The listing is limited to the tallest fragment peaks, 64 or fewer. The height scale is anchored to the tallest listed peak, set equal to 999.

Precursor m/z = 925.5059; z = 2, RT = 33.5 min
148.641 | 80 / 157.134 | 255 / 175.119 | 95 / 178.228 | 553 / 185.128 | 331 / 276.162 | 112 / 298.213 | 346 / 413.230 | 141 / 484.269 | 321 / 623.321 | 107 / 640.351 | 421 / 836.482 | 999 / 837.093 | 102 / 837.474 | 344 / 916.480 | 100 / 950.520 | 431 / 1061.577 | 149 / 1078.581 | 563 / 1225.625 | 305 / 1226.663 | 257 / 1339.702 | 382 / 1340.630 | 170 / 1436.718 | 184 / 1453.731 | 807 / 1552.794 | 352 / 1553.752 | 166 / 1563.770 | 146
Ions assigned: 175.119 (y1), 276.162 (y2), 413.230 (y3), 484.269 (y4), 640.351 (y6), 836.482 (y8), 950.520 (y9), 1078.581 (y10), 1225.625 (y11), 1339.702 (y12), 1453.731 (y13), 1552.794 (y14), 185.128 (b2), 298.213 (b3), 623.321 (y6-NH3), 1436.718 (y13-NH3), 157.134 (a2)
Peptide call: AIIVNNFQNPVGVAHTR (99%)
Mods: none; Mass error: +0.7 ppm; Matched intensity: 75%; Bond coverage: 13 of 16; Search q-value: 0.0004; Precursor neutral mass: 1848.997 Da; Residues the ladder does not order: A1-I2, P10-V11, G12-V13

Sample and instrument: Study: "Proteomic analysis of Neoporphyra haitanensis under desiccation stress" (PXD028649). Sample from Pyropia haitanensis. The sample: material: thalli; treatment: desiccation to 5% relative water content. The protease here was trypsin. The measurements used Orbitrap Fusion Lumos as the mass spectrometer and HCD for fragmentation.